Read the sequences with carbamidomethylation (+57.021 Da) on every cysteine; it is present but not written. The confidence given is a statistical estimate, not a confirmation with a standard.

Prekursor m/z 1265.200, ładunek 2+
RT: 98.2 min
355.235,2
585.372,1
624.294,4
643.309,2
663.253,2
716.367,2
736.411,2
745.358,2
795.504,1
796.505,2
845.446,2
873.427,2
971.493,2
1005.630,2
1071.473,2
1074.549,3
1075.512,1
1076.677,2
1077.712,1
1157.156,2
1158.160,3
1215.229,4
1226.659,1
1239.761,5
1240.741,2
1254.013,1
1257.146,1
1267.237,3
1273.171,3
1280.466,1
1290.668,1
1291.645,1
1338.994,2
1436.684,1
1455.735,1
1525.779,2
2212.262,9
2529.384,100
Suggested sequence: SETPLNTFSLTVYAPLPIPVITR
Reliability: strong, 90%
PTMs: none; Formula: C118H189N27O34; Calculated mass: 2528.3890 Da; Cleavages seen: 7 of 22; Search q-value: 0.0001; Precursor neutral mass: 2528.385 Da; Residues whose order the peaks leave open: S1-E2, P4-V12, P15-L16, P17-I18, P19-R23
Peak identities: 2529.384 -> p+ | 2212.262 -> y20+ | 1239.761 -> y11+ | 624.294 -> b6-H2O+ | 1076.677 -> y10+ | 1005.630 -> y9+ | 1157.156 -> y21++ | 795.504 -> y7+ | 1290.668 -> b12+ | 585.372 -> y5+ | 1436.684 -> b13-NH3+

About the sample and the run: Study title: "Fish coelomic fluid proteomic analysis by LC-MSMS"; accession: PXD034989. Protease used: trypsin. Source instrument: timsTOF Pro.